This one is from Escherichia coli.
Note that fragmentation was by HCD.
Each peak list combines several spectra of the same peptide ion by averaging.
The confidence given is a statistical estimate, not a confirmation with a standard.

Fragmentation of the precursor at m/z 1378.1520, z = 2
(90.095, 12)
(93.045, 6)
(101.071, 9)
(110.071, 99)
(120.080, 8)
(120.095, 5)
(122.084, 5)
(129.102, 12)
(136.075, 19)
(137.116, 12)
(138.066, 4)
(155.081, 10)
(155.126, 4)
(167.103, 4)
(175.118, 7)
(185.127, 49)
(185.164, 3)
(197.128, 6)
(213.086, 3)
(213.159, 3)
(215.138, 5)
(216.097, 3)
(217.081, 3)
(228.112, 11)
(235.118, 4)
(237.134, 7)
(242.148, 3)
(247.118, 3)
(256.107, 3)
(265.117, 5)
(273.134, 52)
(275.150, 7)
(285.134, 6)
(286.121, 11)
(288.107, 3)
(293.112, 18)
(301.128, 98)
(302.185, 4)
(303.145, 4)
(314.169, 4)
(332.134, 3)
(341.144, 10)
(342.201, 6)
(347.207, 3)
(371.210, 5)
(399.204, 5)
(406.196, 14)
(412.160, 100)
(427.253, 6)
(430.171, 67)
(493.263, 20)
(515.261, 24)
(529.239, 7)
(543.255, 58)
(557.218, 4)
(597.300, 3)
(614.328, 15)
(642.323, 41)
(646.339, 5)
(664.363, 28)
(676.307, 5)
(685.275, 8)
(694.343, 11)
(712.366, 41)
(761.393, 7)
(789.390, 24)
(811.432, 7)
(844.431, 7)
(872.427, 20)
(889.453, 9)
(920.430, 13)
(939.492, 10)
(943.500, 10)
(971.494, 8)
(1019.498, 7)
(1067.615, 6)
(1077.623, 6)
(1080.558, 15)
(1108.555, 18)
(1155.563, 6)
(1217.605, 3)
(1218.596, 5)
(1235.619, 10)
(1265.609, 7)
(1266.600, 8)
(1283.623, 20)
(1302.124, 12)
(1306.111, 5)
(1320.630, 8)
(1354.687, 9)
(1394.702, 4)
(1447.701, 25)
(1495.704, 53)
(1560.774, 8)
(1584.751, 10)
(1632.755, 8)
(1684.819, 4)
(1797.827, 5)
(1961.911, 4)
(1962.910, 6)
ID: HYEIVFMVHPDQSEQVPGM(cam)IER(cam)
Match probability: 60%
Other possibilities: HYEIVFMVH(cam)PDQSEQVPGMIER(cam) 15%; HYEIVFMVHPDQSE(cam)QVPGMIER(cam) 5%; anything else 20%
Labelled peaks (best match): Imm-Q at 101.071; Imm-H at 110.071; Imm-F at 120.080; Imm-Y at 136.075; internal-PG at 155.081; internal-IV-CO at 185.164; internal-VP at 197.128; internal-PD at 213.086; internal-IV at 213.159; internal-QS at 216.097; internal-SE at 217.081; internal-HP at 235.118; internal-VH at 237.134; internal-YE-CO at 265.117; a2 at 273.134; internal-YE at 293.112; b2 at 301.128; internal-PDQ at 341.144; internal-EIV at 342.201; internal-YEI at 406.196; b3-H2O at 412.160; b3 at 430.171; a4 at 515.261; b4 at 543.255; internal-PDQSE at 557.218; a5 at 614.328; b5 at 642.323; internal-PDQSEQ at 685.275; a6 at 761.393; b6 at 789.390; b7 at 920.430; b8 at 1019.498